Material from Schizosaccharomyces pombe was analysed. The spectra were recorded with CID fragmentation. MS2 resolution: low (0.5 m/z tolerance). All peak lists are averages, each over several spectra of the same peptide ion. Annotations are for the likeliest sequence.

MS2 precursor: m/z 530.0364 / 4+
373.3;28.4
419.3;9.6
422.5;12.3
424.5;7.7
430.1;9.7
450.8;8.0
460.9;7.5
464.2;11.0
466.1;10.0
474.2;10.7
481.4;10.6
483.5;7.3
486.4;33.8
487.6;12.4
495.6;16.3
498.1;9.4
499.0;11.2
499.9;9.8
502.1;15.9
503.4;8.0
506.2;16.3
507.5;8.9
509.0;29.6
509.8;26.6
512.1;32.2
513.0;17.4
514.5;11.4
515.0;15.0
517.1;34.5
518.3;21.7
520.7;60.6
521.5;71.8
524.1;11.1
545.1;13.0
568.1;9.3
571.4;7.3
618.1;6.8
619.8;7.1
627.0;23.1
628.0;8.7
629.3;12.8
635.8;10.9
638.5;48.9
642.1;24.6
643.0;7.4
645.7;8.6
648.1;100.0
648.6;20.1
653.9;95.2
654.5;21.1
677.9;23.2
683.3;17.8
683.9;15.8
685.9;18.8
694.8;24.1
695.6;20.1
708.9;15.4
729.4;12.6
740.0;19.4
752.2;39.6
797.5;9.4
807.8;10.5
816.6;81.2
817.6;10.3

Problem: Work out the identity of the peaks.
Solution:
* 373.3 = y3
* 486.4 = y4
* 627.0 = y11++
* 638.5 = b12++
* 653.9 = y17+++
* 729.4 = y6
* 740.0 = y13++
* 752.2 = b14++ or b7
* 797.5 = y14++
* 816.6 = b15++

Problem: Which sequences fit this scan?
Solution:
1) SAEHVDILGHSELNEIILK 0.99

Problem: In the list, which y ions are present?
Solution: y3, y4, y6, y11, y13, y14 and y17.

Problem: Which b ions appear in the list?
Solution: b12 and b15.